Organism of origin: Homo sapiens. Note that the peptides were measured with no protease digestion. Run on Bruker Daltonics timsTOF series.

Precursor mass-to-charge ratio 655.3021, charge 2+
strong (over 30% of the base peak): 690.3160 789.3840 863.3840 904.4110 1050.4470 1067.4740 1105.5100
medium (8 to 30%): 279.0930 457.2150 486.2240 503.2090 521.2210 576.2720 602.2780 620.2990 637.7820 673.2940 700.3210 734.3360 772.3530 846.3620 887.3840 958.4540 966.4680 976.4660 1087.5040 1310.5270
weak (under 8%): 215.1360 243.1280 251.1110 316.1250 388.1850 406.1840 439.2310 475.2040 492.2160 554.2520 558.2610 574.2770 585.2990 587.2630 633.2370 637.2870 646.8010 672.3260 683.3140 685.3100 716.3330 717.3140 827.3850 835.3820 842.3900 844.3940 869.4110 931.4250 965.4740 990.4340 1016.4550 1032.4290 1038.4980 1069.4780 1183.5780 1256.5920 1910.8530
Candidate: EIYDVNKNEW [0.99]
Elemental formula: C59H84N14O20
Calculated mass: 1308.5986 Da
Mass error: -6.9 ppm
Backbone bonds with an ion: 7 of 9
Protein match: Kelch repeat and BTB domain-containing protein 2 (KBTBD2, Q8IY47)
Protein's organism: Homo sapiens
Precursor neutral mass: 1308.590 Da
Residues the ladder does not order: E1-I2, K7-N8
Labelled peaks:
| m/z | ion |
|---|---|
| 576.27 | y4 |
| 690.32 | y5 |
| 789.38 | y6 |
| 904.41 | y7 |
| 1067.47 | y8 |
| 521.22 | b4 |
| 734.34 | b6 |
| 976.47 | b8 |
| 1105.51 | b9 |
| 316.13 | y2-H2O |
| 558.26 | y4-H2O |
| 673.29 | y5-NH3 |
| 772.35 | y6-NH3 |
| 887.38 | y7-NH3 |
| 1050.45 | y8-NH3 |
| 388.19 | b3-H2O |
| 503.21 | b4-H2O |
| 602.28 | b5-H2O |
| 958.45 | b8-H2O |
| 1087.50 | b9-H2O |
| 215.14 | a2 |
| 279.09 | int(YD) |
| 486.22 | int(NKNE) |